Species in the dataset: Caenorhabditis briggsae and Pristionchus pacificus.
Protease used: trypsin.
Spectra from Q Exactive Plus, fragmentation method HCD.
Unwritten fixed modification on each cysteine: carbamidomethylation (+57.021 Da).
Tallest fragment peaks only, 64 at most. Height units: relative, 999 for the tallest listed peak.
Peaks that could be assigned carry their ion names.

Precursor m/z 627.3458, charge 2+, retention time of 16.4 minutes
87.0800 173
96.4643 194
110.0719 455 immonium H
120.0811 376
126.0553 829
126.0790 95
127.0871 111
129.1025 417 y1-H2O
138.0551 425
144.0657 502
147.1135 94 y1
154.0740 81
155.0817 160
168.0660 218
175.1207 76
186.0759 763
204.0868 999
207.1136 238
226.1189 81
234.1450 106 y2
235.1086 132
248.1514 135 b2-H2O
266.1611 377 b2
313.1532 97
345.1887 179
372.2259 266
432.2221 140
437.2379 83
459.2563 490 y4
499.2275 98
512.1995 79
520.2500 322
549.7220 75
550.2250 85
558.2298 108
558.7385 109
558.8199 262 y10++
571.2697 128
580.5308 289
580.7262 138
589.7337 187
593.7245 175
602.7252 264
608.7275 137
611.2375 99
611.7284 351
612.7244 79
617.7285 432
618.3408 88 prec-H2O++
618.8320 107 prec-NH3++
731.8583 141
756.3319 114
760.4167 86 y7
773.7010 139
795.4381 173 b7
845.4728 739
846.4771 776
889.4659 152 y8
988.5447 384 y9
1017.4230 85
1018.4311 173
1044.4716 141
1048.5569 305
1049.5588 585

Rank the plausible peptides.
1. HKVESTIPQSK 99%

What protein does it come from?
MICOS complex subunit MIC60 (WBGene00099172, A0A8R1U8J0, Pristionchus pacificus), residues 209 to 219.